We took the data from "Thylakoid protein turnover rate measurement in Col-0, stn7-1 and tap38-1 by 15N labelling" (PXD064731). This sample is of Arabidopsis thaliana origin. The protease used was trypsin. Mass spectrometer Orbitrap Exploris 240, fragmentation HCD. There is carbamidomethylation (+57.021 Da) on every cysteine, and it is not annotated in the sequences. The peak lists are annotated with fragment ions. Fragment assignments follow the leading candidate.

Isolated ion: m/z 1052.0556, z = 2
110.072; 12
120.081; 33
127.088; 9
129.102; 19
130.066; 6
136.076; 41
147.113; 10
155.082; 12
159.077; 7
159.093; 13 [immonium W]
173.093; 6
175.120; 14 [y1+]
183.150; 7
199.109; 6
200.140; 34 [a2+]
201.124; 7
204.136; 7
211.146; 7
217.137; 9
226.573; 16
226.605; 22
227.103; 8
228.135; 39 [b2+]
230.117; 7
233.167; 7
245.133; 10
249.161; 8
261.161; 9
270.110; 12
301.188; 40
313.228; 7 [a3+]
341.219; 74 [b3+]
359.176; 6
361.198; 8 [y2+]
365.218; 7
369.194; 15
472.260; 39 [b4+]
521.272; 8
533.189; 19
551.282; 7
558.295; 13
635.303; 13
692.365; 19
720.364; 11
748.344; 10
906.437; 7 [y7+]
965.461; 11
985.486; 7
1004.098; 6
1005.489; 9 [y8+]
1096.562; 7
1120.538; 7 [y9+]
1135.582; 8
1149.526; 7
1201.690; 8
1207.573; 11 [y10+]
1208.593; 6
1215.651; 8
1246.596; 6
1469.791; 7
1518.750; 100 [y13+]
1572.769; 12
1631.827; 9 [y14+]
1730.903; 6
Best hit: NILMIPTISDVSTVEEWR
Certainty: high
PTMs: none
Calculated mass: 2102.0718 Da
Precursor error: +11.8 ppm
Bond coverage: 10 of 17
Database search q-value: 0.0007
Observed mass: 2102.097 Da
Order not shown by the fragments: N1-I2, P6-I8, S12-E16